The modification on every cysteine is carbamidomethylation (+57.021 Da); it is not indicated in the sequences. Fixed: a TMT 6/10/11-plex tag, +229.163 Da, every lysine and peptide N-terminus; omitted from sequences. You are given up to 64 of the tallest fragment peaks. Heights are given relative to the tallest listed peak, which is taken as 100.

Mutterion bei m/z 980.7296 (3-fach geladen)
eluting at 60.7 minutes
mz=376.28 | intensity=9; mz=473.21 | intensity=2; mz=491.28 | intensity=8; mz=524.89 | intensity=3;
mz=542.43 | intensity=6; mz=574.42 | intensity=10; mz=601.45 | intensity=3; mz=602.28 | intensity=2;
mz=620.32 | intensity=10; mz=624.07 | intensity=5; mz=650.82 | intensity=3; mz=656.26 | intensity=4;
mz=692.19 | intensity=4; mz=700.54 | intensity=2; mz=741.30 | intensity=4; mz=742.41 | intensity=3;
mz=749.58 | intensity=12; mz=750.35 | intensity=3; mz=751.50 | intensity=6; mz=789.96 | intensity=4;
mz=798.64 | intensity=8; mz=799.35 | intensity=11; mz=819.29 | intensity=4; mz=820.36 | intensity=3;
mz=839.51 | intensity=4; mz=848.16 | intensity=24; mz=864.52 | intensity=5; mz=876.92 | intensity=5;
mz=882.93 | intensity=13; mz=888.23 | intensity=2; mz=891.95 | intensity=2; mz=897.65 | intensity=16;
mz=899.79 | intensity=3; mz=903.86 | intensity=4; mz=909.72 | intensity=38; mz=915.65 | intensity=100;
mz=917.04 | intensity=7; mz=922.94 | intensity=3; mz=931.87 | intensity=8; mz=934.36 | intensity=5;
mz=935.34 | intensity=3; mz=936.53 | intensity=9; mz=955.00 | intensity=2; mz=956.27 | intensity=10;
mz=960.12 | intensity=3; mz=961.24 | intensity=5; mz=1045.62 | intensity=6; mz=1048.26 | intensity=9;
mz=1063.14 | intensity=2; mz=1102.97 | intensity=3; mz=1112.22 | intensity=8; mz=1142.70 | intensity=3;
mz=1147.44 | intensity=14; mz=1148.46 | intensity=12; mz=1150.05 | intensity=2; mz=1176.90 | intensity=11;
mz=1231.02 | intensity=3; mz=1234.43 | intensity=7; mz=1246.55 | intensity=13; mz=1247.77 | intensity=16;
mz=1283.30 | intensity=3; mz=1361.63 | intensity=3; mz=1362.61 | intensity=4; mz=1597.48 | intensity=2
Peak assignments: 376.28 (y1), 473.21 (y2-18), 491.28 (y2), 542.43 (b3), 574.42 (b8^2), 620.32 (y3), 650.82 (y9-98^2), 656.26 (b4), 741.30 (y10-98^2), 749.58 (y4), 751.50 (b12-98^2), 819.29 (b5), 848.16 (y11^2 or y12-98^2), 864.52 (y5), 897.65 (y12^2 or y13-98^2), 934.36 (b6), 935.34 (b6+i), 955.00 (y14-98^2), 1048.26 (b7), 1112.22 (b17-98^2), 1147.44 (b8), 1148.46 (b8+i), 1176.90 (b18-98^2), 1246.55 (b9), 1361.63 (b10)
First choice: NVVNYDNVVDT(ph)GS(ph)ET(ph)DEEDK
Certainty: 0.98
Mods: phosphorylation on T11, phosphorylation on S13 and phosphorylation on T15 | Elemental formula: C107[13C]8H183N26[15N]2O55P3 | Calculated monoisotopic mass: 2939.1806 Da | Matched intensity: 39% | Backbone bonds with an ion: 13 of 19 | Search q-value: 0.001 | Protein: Zinc finger E-box-binding homeobox 2 (ZEB2, O60315) | Residues: 24-43 | Observed mass: 2939.167 Da | Order taken from the database: N1-V3, T11-T15

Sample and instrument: The sample was obtained from Homo sapiens. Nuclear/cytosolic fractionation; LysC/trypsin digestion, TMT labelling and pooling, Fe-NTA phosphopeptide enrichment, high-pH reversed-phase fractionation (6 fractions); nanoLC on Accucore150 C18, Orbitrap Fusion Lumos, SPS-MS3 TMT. Sample details: strain: HEK293T; material: cells; extract: phosphopeptide enrichment (Fe-NTA); fraction: 2. Proteolytic enzyme: trypsin. Acquisition: CID on Orbitrap Fusion Lumos. Fragment m/z values are accurate only to about 0.5.